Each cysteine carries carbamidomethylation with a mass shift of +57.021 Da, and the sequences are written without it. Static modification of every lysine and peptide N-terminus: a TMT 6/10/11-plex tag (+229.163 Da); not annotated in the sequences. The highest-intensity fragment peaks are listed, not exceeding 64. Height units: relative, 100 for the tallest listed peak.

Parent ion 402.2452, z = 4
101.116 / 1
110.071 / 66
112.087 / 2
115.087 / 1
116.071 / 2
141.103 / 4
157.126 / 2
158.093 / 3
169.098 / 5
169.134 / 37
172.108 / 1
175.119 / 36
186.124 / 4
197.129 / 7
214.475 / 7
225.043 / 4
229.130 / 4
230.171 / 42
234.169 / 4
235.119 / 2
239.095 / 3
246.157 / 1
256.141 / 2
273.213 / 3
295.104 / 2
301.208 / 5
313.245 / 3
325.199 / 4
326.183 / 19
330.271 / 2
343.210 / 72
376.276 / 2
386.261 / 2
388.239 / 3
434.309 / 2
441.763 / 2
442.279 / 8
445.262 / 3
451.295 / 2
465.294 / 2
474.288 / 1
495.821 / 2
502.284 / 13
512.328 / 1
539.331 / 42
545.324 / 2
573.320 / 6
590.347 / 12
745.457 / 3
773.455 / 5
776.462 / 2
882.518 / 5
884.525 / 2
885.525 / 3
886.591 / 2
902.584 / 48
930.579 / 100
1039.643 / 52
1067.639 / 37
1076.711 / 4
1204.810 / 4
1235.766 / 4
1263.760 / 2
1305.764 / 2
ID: ASGGAKHPVPAR, 0.99
PTMs: only the fixed ones
Calculated mass: 1604.9517 Da
Mass error: +0.0 ppm
Matched intensity: 87%
Cleavages seen: 11 of 11
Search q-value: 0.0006
From protein: Putative RNA-binding protein 15B (RBM15B, Q8NDT2)
Protein positions: 41-52
Organism: Homo sapiens
Precursor neutral mass: 1604.952 Da
Ion assignments: 110.07 -> immonium H, 112.09 -> immonium R-NH3, 141.10 -> int. PA-CO, 158.09 -> y1-NH3, 169.10 -> int. PA, 169.13 -> int. PV-CO, 172.11 -> y3^2, 175.12 -> y1, 197.13 -> int. PV, 229.13 -> y2-NH3, 230.17 -> whole tag, 235.12 -> int. HP, 246.16 -> y2, 273.21 -> a1, 301.21 -> b1, 325.20 -> y3-H2O, 326.18 -> y3-NH3, 343.21 -> y3, 388.24 -> b2, 442.28 -> y4, 445.26 -> b3, 474.29 -> a4, 502.28 -> b4, 539.33 -> y5, 545.32 -> a5, 573.32 -> b5, 902.58 -> a6, 930.58 -> b6, 1039.64 -> a7, 1067.64 -> b7, 1235.77 -> a9, 1263.76 -> b9, 1305.76 -> y11

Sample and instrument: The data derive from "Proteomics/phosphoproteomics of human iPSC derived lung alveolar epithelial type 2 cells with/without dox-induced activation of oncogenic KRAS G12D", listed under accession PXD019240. The sample derives from Homo sapiens. Experimental condition: strain: iPSC line with NKX2-1 GFP and SFTPC tdTomato reporters; material: iPSC-derived alveolar epithelial type 2 cells; genotype: doxycycline-inducible KRAS G12D in AAVS1; extract: whole proteome; tmt mix: doxycycline vs vehicle. The enzyme used for digestion was trypsin. Instrument = Q Exactive HF-X. Note that fragments of known charge are reported as if singly charged.